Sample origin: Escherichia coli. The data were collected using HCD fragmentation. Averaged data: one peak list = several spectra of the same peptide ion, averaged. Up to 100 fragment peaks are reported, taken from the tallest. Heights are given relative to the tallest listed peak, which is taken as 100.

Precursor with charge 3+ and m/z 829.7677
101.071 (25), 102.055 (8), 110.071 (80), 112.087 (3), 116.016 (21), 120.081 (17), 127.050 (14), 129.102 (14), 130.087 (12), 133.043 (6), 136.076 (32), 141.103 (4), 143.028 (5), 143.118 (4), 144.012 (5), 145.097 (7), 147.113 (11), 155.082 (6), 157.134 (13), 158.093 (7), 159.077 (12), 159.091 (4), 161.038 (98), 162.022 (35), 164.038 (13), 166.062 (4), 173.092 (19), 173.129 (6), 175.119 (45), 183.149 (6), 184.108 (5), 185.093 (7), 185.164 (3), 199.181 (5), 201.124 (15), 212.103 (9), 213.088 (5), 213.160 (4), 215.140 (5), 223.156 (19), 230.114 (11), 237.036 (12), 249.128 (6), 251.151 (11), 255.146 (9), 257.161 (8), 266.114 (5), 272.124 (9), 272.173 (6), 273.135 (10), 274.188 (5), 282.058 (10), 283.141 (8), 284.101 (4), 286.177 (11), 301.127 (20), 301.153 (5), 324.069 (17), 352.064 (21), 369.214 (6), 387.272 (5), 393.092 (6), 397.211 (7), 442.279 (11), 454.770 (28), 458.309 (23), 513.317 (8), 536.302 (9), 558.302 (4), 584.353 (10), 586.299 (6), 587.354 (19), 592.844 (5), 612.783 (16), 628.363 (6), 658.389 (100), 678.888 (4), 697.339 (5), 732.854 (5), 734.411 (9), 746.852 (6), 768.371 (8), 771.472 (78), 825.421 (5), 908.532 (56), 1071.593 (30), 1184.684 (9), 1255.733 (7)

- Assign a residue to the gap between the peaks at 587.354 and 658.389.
  The step is 71.035; alanine (A) has residue mass 71.037 and matches it.

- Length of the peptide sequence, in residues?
  It contains 22 residues.

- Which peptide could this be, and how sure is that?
  ADSVARRSC[Carbamidomethyl]QTALYHIAEALVR (prob. 99%)

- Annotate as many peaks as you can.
  y1 (175.119); y2 (274.188); y3 (387.272); y4 (458.309); y5 (587.354); y6 (658.389); y7 (771.472); y8 (908.532); y8++ (454.770); y9 (1071.593); y9++ (536.302); y10 (1184.684); y10++ (592.844); y11++ (628.363); y12++ (678.888); y1-NH3 (158.093); y2-NH3 (257.161); a2 (159.077); internal TA-CO (145.097); internal TA-H2O (155.082); internal TA (173.092); internal LV-CO (185.164); internal QT-H2O (212.103); internal LV (213.160); internal HI-CO (223.156); internal QT (230.114); internal HI (251.151); internal AEA (272.124); internal YH-CO (273.135); internal QTA-H2O (283.141); internal TAL (286.177); internal YH (301.127); internal QTA (301.153); imm Q (101.071); imm E (102.055); imm H (110.071); imm R-NH3 (112.087); imm C(cam) (133.043); imm Y (136.076)

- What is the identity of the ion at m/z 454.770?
  The ion y8++ gives the peak at m/z 454.770; it corresponds to the last 8 residues (HIAEALVR), charge 2+.

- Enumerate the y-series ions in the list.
  y1, y2, y3, y4, y5, y6, y7, y8, y9, y10, y11 and y12.

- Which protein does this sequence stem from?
  Isoleucine--tRNA ligase (ileS, P00956), residues 740 to 761.

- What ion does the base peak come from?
  m/z 658.389 is labelled y6, which refers to the last 6 residues (AEALVR), charge 1+.